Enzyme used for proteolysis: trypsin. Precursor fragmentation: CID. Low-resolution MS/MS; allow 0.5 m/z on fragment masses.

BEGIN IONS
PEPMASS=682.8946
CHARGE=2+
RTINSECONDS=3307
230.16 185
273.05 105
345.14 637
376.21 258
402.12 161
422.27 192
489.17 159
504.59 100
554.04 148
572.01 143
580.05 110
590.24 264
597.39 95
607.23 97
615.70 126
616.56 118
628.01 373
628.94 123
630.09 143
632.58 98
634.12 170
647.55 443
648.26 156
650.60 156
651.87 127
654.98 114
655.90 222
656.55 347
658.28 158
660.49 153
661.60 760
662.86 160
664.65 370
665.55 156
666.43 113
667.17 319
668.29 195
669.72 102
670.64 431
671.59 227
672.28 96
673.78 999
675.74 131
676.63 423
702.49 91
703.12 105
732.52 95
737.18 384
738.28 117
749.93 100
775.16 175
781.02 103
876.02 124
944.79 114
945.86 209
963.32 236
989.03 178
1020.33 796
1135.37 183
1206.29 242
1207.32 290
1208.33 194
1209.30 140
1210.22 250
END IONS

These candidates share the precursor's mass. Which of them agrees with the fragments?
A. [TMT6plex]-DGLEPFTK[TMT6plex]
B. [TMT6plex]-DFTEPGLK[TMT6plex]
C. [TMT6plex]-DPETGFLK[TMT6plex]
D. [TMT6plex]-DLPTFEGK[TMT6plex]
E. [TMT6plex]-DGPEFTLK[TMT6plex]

[TMT6plex]-DGPEFTLK[TMT6plex] (E).

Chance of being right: 0.95
Ions assigned:
- b1, 345.14
- y1, 376.21
- b2, 402.12
- y2, 489.17
- y3, 590.24
- b4, 628.01
- b4 M+1, 628.94
- prec-18(2+), 673.78
- y4, 737.18
- y4 M+1, 738.28
- b5, 775.16
- b6, 876.02
- y6, 963.32
- y7, 1020.33